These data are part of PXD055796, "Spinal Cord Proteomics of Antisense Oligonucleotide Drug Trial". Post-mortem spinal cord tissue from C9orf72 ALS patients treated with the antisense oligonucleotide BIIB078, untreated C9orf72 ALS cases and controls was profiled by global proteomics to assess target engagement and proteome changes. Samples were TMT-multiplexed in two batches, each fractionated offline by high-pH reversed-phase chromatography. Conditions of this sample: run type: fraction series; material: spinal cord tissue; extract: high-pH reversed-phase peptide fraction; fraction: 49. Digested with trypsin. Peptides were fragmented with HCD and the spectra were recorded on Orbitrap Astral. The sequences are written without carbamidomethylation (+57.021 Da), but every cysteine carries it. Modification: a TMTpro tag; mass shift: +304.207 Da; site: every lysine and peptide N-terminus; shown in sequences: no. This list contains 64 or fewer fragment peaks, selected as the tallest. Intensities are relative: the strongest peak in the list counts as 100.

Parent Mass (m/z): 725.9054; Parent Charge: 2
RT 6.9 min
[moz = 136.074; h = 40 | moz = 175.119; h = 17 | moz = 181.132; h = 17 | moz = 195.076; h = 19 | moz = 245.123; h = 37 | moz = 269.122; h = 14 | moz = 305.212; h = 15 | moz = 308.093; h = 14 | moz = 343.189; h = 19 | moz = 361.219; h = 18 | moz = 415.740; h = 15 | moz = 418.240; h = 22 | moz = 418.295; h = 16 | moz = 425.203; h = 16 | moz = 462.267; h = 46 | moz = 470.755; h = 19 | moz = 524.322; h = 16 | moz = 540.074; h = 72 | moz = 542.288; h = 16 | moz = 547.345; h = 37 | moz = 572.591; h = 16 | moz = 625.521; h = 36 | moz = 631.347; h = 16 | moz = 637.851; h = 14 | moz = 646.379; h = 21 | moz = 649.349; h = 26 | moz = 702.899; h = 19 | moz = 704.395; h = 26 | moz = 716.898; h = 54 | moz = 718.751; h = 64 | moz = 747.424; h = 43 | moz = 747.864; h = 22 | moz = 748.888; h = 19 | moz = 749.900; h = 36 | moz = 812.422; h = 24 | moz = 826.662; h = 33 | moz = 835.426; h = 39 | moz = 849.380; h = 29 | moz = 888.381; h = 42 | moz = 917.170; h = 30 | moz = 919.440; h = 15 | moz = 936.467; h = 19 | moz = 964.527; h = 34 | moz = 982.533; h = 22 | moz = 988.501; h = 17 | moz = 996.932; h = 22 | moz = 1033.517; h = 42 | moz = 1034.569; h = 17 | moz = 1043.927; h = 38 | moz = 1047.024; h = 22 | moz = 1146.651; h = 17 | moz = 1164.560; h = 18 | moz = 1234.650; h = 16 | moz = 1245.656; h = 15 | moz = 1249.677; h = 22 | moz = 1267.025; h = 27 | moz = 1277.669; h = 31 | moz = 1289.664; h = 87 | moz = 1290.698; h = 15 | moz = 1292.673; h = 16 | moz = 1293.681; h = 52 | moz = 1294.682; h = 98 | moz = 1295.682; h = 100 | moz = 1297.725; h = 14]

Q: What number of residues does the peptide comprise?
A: 10 residues in total.

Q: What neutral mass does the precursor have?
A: 1449.796 Da, calculated as (m/z − 1.00728) × 2.

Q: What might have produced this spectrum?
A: LEAELETVSR, 99%

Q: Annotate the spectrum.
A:
| m/z | ion |
|---|---|
| 175.119 | y(1) |
| 361.219 | y(3) |
| 462.267 | y(4) |
| 704.395 | y(6) |
| 1033.517 | y(9) |
| 418.295 | b(1) |
| 547.345 | b(2) |
| 747.424 | b(4) |
| 245.123 | y(2)-NH3 |
| 716.898 | precursor-H2O++ |
| 305.212 | cleaved tag |